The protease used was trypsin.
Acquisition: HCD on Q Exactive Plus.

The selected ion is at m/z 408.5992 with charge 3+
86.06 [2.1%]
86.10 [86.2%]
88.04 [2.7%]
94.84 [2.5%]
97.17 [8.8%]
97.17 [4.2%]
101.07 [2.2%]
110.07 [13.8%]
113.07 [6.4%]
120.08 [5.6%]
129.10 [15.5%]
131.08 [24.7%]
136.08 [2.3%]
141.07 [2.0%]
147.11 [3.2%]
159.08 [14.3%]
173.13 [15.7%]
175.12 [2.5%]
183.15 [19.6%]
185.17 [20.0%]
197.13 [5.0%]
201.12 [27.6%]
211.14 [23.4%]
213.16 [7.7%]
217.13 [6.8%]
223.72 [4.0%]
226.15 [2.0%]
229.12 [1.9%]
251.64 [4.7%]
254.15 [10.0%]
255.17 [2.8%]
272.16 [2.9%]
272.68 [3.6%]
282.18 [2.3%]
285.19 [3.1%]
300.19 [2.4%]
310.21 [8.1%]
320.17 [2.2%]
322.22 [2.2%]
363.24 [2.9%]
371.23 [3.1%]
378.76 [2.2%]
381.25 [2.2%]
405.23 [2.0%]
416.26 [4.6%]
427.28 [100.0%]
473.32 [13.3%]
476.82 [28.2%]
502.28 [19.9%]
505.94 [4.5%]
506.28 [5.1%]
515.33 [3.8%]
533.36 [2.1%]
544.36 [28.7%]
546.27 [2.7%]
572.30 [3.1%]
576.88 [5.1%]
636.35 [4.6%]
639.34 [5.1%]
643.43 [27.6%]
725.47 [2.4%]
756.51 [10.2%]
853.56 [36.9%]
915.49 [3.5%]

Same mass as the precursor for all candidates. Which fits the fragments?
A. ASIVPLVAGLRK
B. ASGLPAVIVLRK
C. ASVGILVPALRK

Choice A (ASIVPLVAGLRK). Matching the b and y ions to the spectrum gives 16 for A, 4 for B and 4 for C.

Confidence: firm, 99%
Peaks accounted for: y1 147.11; y4 473.32; y5 544.36; y5++ 272.68; y6 643.43; y6++ 322.22; y7 756.51; y7++ 378.76; y8 853.56; y8++ 427.28; y9++ 476.82; y10++ 533.36; y11++ 576.88; b2 159.08; b3 272.16; b4 371.23; y1-H2O 129.10; b2-H2O 141.07; b3-H2O 254.15; a2 131.08; int. SI-CO 173.13; int. IV-CO 185.17; int. VP 197.13; int. SI 201.12; int. IV 213.16; int. SIV-H2O 282.18; int. SIV 300.19; int. IVP 310.21; int. PLVA 381.25; immonium L/I 86.10
Another precursor seems to contribute: LPFKEVYLHPMVR, charge 4, m/z 407.98; its peaks: y1 175.12; b2 211.14; y3 405.23; y4 502.28; y5 639.34; y7 915.49